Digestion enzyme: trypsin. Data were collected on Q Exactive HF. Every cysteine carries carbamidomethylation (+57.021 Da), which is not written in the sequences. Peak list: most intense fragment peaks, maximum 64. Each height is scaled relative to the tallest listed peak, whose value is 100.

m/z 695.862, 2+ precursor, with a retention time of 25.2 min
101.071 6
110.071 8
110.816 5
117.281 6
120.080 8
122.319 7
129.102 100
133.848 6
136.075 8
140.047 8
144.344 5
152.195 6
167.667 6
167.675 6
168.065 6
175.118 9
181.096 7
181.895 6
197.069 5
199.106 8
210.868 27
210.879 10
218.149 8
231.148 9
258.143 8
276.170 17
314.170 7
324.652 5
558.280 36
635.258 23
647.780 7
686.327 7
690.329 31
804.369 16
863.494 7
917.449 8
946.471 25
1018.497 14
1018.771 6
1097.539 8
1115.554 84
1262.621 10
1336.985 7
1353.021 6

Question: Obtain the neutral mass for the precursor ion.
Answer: 1389.709 Da, the result of (m/z minus 1.00728) times 2.

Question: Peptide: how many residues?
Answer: It has 12 residues.

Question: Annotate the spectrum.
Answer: y(6) at 690.329, y(7) at 804.369, y(8) at 917.449, y(9) at 1018.497, y(11) at 1262.621, b(2) at 276.170, b(10) at 1115.554, b(10)(2+) at 558.280, y(1)-H2O at 129.102, y(2)-H2O at 258.143, y(10)-H2O at 1097.539, immonium F at 120.080

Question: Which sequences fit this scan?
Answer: KFPTINPSTEEK - confident

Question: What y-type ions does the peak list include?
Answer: y6, y7, y8, y9 and y11.

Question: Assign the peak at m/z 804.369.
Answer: Ion y(7) is the peak at m/z 804.369: the last 7 residues (NPSTEEK), charge 1+.